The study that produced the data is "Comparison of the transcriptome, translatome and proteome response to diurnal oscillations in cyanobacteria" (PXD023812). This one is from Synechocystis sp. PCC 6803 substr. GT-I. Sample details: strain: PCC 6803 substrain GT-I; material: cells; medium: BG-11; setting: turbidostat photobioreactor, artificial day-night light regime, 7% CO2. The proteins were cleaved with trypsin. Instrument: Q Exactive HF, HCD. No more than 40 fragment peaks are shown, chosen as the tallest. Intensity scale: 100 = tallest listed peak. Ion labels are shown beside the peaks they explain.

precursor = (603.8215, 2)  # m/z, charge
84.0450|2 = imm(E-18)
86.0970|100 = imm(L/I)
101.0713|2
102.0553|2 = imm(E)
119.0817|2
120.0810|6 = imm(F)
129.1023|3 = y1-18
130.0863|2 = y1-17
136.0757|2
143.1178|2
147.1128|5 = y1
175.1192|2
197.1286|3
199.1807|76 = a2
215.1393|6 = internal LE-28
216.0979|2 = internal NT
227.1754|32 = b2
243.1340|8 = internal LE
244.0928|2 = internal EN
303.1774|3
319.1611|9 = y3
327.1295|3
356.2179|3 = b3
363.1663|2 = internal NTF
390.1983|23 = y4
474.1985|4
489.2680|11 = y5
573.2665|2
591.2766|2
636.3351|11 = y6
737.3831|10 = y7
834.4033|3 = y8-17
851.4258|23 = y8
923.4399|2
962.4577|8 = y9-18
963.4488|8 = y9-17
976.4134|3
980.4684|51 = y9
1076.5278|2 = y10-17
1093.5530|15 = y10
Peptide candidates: {"ILENTFVAGDK": "confident"}
PTMs: none
Chemical formula: C54H87N13O18
Calculated mass: 1205.6292 Da
Matched intensity: 93%
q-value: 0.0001
Species: Synechocystis sp.
Neutral mass: 1205.628 Da
Order not shown by the fragments: G9-D10